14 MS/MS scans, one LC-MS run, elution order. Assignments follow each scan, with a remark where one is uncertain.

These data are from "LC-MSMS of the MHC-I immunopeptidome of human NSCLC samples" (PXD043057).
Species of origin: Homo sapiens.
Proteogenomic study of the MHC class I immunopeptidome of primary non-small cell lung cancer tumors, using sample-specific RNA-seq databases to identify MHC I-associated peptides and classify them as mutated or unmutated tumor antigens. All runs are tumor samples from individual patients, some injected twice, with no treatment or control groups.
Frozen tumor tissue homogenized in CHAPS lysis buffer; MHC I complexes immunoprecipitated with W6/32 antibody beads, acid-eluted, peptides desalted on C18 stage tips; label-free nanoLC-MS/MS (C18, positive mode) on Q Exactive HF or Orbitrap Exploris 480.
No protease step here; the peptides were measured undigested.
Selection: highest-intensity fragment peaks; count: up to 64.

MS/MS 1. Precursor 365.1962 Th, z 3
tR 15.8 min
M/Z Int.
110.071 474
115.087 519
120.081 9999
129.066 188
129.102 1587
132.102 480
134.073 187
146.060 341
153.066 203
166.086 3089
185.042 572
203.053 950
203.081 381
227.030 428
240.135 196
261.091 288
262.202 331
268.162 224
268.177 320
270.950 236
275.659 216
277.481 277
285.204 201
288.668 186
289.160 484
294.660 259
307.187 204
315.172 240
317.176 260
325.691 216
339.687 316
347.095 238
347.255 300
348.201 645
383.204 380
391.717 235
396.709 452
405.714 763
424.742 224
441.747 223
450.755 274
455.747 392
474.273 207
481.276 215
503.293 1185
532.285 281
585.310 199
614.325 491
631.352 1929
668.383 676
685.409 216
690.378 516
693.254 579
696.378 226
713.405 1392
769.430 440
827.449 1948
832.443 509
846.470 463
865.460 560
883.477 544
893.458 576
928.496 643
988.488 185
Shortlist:
#1 KRKNGENTF (0.98)
Elemental formula: C46H76N16O15; Calculated monoisotopic mass: 1092.5676 Da; Precursor error: -0.8 ppm
Peak identities: [(120.081, "F immonium"), (166.086, "y1"), (827.449, "b7"), (713.405, "b6"), (405.714, "b7-NH3^2"), (348.201, "b6-H2O^2"), (928.496, "b8"), (455.747, "b8-H2O^2"), (268.177, "b2-NH3"), (696.378, "b6-NH3"), (685.409, "a6"), (285.204, "b2")]

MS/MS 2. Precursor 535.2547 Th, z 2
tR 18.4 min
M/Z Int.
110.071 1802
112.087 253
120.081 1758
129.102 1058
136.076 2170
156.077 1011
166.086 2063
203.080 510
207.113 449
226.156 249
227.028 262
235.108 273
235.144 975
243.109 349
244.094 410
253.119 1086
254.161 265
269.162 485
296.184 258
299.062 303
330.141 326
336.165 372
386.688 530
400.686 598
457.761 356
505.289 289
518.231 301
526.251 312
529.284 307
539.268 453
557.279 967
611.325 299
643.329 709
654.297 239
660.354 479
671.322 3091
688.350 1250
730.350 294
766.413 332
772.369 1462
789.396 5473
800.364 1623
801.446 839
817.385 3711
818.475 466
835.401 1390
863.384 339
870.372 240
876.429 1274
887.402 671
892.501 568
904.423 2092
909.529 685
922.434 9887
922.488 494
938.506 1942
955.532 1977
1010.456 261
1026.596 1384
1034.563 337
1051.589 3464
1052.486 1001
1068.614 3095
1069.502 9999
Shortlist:
#1 RRSSSNESF (0.90)
Elemental formula: C42H68N16O17; Calculated monoisotopic mass: 1068.4948 Da; Precursor error: +0.0 ppm
Peak identities: [(1069.502, "prec"), (789.396, "a7"), (817.385, "b7"), (671.322, "b6-NH3"), (904.423, "b8"), (166.086, "y1"), (120.081, "F immonium"), (800.364, "b7-NH3"), (876.429, "a8"), (688.350, "b6"), (253.119, "y2"), (557.279, "b5-NH3"), (887.402, "b8-NH3"), (400.686, "b7-NH3^2"), (660.354, "a6"), (336.165, "b6-NH3^2"), (526.251, "prec-H2O^2"), (235.108, "y2-H2O"), (296.184, "b2-NH3"), (112.087, "R-NH3 immonium")]

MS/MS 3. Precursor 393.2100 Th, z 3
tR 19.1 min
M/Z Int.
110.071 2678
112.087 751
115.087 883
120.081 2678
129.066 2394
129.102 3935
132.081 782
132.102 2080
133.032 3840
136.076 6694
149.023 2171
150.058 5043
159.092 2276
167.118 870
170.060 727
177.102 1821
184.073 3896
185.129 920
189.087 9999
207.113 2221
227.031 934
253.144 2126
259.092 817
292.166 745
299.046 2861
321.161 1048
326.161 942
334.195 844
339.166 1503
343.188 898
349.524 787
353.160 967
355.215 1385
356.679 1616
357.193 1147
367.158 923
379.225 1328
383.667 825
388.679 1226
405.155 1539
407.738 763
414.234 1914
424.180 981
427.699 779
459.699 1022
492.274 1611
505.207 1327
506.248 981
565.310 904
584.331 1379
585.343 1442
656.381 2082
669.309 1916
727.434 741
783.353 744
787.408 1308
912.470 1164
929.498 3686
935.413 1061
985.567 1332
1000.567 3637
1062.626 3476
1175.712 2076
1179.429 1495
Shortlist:
#1 WRKKQSDVM (0.90)
Elemental formula: C51H84N16O14S; Calculated monoisotopic mass: 1176.6074 Da; Precursor error: +0.7 ppm
Peak identities: [(150.058, "y1"), (929.498, "b7"), (159.092, "W immonium"), (355.215, "b5-H2O^2"), (912.470, "b7-NH3"), (326.161, "b2-NH3"), (343.188, "b2"), (407.738, "b6^2"), (112.087, "R-NH3 immonium"), (727.434, "b5")]

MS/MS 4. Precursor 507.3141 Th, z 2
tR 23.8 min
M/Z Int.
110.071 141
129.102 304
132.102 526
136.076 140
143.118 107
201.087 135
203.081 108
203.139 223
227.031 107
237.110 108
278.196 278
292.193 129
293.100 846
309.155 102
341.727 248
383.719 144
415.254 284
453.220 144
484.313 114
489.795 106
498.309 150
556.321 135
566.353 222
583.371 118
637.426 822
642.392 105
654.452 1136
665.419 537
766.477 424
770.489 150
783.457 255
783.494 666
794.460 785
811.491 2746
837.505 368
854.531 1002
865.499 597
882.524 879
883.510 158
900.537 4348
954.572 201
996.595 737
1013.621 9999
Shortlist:
#1 RRKAAVEAL (0.99)
Elemental formula: C43H80N16O12; Calculated monoisotopic mass: 1012.6142 Da; Precursor error: -0.5 ppm
Peak identities: [(1013.621, "prec"), (811.491, "b7"), (854.531, "a8"), (882.524, "b8"), (794.460, "b7-NH3"), (783.494, "a7"), (865.499, "b8-NH3"), (665.419, "b6-NH3"), (132.102, "y1"), (341.727, "b6^2"), (203.139, "y2"), (566.353, "b5-NH3"), (498.309, "prec-H2O^2"), (292.193, "b5^2")]

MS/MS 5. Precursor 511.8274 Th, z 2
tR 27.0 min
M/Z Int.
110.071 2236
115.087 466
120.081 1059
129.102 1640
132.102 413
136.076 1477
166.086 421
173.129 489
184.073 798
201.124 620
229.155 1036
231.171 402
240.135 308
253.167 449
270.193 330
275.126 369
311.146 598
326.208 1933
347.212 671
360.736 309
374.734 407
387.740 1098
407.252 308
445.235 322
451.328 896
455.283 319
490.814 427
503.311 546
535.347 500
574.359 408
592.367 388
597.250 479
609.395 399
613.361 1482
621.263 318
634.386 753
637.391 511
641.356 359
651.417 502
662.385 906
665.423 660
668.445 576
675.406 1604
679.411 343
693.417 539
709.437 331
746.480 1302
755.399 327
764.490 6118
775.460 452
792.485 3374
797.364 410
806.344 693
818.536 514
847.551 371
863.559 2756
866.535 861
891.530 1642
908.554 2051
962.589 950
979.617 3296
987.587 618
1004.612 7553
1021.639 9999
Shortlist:
#1 IRHKGTVVL (0.99)
Elemental formula: C46H83N15O11; Calculated monoisotopic mass: 1021.6396 Da; Precursor error: +0.6 ppm
Peak identities: [(764.490, "a7"), (792.485, "b7"), (110.071, "H immonium"), (675.406, "b6-H2O"), (387.740, "b7-H2O^2"), (347.212, "b6^2"), (665.423, "a6"), (503.311, "prec-NH3^2"), (693.417, "b6"), (535.347, "b4"), (775.460, "b7-NH3"), (253.167, "b2-NH3"), (132.102, "y1"), (574.359, "b5-H2O"), (231.171, "y2"), (592.367, "b5"), (270.193, "b2"), (455.283, "y8^2"), (407.252, "b3")]

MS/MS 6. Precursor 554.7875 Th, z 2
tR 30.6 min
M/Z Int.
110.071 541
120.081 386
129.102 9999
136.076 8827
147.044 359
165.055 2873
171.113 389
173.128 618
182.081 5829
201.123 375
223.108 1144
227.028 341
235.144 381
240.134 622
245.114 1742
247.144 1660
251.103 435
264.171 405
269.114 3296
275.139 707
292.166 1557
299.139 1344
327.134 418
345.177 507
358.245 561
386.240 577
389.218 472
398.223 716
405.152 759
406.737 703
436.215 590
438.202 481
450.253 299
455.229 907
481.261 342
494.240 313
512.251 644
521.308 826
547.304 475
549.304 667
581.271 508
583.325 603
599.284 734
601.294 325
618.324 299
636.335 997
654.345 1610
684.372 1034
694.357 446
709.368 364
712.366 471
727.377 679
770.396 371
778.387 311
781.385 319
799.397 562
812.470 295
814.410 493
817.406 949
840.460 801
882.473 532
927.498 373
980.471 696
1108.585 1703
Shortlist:
#1 KYYKGSLSY (0.99)
Elemental formula: C53H77N11O15; Calculated monoisotopic mass: 1107.5601 Da; Precursor error: +0.3 ppm
Peak identities: [(136.076, "Y immonium"), (182.081, "y1"), (269.114, "y2"), (654.345, "y6"), (292.166, "b2"), (299.139, "int(YY-CO)"), (636.335, "y6-H2O"), (817.406, "y7"), (455.229, "b3"), (840.460, "b7"), (275.139, "b2-NH3"), (980.471, "y8"), (727.377, "b6"), (512.251, "int(YYKG)"), (173.128, "int(SL-CO)"), (583.325, "b4"), (386.240, "int(KGSL)"), (799.397, "y7-H2O"), (345.177, "int(GSLS)"), (438.202, "b3-NH3"), (251.103, "y2-H2O"), (327.134, "int(YY)"), (264.171, "a2"), (201.123, "int(SL)"), (927.498, "b8"), (709.368, "b6-H2O"), (812.470, "a7")]

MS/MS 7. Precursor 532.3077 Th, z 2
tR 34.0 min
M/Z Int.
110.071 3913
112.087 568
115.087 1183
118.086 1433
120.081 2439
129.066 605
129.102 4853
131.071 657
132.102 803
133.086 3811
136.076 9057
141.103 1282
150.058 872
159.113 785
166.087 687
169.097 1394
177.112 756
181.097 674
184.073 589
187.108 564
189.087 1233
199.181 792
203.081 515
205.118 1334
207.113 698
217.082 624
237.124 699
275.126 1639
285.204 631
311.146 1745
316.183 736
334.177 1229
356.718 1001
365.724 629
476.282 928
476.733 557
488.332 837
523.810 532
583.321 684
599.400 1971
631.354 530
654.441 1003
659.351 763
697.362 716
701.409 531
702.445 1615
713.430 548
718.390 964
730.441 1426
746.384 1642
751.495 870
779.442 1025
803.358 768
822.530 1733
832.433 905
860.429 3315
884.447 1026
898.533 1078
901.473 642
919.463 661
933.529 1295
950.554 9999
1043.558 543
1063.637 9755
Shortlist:
#1 KRVSKMPAF (0.90)
Elemental formula: C48H82N14O11S; Calculated monoisotopic mass: 1062.6008 Da; Precursor error: +0.0 ppm
Peak identities: [(120.081, "F immonium"), (599.400, "b5"), (702.445, "a6"), (730.441, "b6"), (334.177, "y3"), (898.533, "b8"), (356.718, "b6-H2O^2"), (237.124, "y2"), (166.087, "y1"), (285.204, "b2"), (365.724, "b6^2"), (112.087, "R-NH3 immonium")]

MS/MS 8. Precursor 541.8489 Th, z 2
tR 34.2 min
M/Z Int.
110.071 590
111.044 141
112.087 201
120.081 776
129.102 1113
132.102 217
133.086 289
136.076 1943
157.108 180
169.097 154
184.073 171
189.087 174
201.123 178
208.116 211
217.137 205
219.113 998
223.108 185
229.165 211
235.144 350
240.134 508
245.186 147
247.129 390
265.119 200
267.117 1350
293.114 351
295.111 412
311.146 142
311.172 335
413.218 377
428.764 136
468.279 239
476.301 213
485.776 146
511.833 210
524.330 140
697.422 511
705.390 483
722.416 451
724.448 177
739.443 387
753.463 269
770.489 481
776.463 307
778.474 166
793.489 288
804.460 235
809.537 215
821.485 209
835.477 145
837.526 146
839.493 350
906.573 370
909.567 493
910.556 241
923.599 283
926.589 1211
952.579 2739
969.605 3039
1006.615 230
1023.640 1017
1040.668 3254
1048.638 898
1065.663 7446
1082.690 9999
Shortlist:
#1 RRNVGRVLL (0.55)
#2 RVGRGGRVLL (0.35)
Peak identities (best match): [(1082.690, "prec"), (926.589, "y8"), (909.567, "y8-NH3"), (770.489, "y7"), (722.416, "b6-NH3"), (739.443, "b6"), (753.463, "y7-NH3"), (132.102, "y1"), (476.301, "b8^2"), (821.485, "b7-NH3"), (112.087, "R-NH3 immonium"), (245.186, "y2")]

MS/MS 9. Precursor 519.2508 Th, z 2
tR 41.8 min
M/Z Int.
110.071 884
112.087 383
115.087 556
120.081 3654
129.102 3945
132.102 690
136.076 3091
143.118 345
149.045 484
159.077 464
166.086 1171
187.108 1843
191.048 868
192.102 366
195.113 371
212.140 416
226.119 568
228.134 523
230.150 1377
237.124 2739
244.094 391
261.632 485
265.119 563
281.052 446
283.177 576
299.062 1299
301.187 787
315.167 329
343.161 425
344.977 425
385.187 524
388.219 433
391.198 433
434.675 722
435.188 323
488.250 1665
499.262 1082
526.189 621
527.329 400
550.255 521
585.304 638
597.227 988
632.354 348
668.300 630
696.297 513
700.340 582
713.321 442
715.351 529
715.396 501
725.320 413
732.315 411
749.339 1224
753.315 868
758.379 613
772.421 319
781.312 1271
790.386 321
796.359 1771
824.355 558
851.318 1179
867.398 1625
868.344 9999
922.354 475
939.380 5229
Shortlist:
#1 TYTSPPPQF (0.99)
Elemental formula: C49H68N10O15; Calculated monoisotopic mass: 1036.4866 Da; Precursor error: +0.5 ppm
Peak identities: [(120.081, "F immonium"), (136.076, "Y immonium"), (237.124, "a2"), (488.250, "y4"), (166.086, "y1"), (585.304, "y5"), (265.119, "b2"), (550.255, "b5"), (391.198, "y3"), (435.188, "b4-H2O")]

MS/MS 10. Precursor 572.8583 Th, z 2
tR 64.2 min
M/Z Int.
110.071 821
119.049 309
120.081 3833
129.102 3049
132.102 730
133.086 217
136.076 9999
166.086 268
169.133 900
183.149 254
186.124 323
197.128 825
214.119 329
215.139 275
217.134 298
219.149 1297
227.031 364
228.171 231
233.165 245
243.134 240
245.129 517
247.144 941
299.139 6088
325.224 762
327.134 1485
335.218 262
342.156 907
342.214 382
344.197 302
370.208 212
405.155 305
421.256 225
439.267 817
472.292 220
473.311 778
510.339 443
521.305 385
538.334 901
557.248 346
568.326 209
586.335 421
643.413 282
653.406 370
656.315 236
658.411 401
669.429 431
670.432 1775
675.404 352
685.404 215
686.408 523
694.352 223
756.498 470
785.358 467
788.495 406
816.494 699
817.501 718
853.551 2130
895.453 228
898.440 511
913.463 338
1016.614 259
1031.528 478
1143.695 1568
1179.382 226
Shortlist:
#1 KYPLLLREL (0.50)
#2 KYPLLLREI (0.50)
Peak identities (best match): [(136.076, "Y immonium"), (853.551, "y7"), (132.102, "y1"), (756.498, "y6"), (643.413, "y5"), (1016.614, "y8"), (243.134, "y2-H2O")]
Likely co-fragmented peptide: VFLEVSQHW, 2+, precursor 572.79. Ions: b2 247.144, y2 342.156, y4 557.248, y5 656.315, y6 785.358, y7 898.440

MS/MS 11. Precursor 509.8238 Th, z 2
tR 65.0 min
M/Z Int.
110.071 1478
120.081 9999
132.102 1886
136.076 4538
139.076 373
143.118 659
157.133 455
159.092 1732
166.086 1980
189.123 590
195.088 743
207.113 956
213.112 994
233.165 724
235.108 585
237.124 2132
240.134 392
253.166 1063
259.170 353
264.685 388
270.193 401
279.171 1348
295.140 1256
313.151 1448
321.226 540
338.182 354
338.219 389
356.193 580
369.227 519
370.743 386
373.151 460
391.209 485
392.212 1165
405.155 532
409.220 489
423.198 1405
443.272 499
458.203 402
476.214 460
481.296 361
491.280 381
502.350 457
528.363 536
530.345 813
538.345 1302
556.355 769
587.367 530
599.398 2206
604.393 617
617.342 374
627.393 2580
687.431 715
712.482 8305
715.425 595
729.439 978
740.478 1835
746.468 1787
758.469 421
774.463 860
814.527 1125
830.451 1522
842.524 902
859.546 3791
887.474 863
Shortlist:
#1 ARSKLALFL (0.99)
Elemental formula: C48H83N13O11; Calculated monoisotopic mass: 1017.6335 Da; Precursor error: -0.4 ppm
Peak identities: [(120.081, "F immonium"), (712.482, "a7"), (627.393, "b6"), (599.398, "a6"), (132.102, "y1"), (740.478, "b7"), (279.171, "y2"), (538.345, "b5-H2O"), (556.355, "b5"), (528.363, "a5"), (443.272, "b4"), (370.743, "b7^2")]
Likely co-fragmented peptide: LRLFGQDGL, 2+, precursor 509.79. Ions: y2 189.123, b2 270.193, b4 530.345, b5 587.367, b6 715.425, b7 830.451, b8 887.474

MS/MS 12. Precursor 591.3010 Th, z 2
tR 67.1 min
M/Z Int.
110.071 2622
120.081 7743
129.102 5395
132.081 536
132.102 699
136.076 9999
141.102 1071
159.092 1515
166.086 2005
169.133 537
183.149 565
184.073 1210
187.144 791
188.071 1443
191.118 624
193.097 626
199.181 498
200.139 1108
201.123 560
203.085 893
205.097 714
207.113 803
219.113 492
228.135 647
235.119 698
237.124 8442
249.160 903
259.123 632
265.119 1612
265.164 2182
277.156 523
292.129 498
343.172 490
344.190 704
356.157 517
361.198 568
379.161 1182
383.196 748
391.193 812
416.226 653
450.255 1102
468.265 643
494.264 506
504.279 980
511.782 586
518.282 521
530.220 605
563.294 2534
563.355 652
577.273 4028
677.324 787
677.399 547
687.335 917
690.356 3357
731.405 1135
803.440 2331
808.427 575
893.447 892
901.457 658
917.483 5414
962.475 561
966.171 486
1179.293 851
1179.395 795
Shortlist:
#1 TYNLLSERW (0.99)
Elemental formula: C54H80N14O16; Calculated monoisotopic mass: 1180.5877 Da; Precursor error: -0.2 ppm
Peak identities: [(136.076, "Y immonium"), (237.124, "a2"), (917.483, "y7"), (577.273, "y4"), (690.356, "y5"), (803.440, "y6"), (265.119, "b2"), (159.092, "W immonium"), (379.161, "b3"), (200.139, "int(NL-CO)"), (504.279, "int(YNLL)"), (205.097, "y1"), (228.135, "int(NL)"), (361.198, "y2"), (201.123, "int(LS)")]

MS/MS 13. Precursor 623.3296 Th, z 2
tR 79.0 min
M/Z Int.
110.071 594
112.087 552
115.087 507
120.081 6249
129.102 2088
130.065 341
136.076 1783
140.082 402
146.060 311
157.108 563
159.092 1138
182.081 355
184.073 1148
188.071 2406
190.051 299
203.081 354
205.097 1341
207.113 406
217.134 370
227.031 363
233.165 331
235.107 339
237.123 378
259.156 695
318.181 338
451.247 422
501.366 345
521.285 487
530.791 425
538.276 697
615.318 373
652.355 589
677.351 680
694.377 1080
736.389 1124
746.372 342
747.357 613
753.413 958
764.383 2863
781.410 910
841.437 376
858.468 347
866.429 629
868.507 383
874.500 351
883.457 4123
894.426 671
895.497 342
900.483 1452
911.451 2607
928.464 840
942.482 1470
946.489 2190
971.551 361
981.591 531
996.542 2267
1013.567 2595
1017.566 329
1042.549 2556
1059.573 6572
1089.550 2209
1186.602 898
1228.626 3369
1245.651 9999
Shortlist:
#1 RFSFRSFIW (0.99)
Elemental formula: C62H84N16O12; Calculated monoisotopic mass: 1244.6455 Da; Precursor error: -0.7 ppm
Peak identities: [(1245.651, "prec"), (120.081, "F immonium"), (764.383, "b6-NH3"), (911.451, "b7-NH3"), (1089.550, "y8"), (942.482, "y7"), (205.097, "y1"), (159.092, "W immonium"), (694.377, "b5"), (753.413, "a6"), (781.410, "b6"), (538.276, "b4"), (677.351, "b5-NH3"), (112.087, "R-NH3 immonium"), (521.285, "b8^2"), (318.181, "y2")]

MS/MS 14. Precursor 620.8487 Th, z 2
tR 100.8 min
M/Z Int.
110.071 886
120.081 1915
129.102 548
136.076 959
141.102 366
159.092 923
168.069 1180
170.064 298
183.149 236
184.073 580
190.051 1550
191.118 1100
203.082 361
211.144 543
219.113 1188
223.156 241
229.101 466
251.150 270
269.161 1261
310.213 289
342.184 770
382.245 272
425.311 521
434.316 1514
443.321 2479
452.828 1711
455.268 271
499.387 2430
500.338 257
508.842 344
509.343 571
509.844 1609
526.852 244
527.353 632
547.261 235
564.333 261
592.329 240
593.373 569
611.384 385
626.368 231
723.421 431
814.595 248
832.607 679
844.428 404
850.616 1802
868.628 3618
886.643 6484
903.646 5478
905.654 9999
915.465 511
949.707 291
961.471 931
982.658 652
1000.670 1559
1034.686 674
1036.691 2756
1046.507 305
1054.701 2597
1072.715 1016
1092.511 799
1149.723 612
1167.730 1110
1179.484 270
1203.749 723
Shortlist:
#1 AFIWPMLIHI (0.90)
Elemental formula: C63H93N13O11S; Calculated monoisotopic mass: 1239.6838 Da; Precursor error: -0.8 ppm
Peak identities: [(120.081, "F immonium"), (269.161, "y2"), (219.113, "b2"), (191.118, "a2"), (159.092, "W immonium"), (110.071, "H immonium"), (723.421, "y6"), (382.245, "y3"), (251.150, "y2-H2O"), (626.368, "y5")]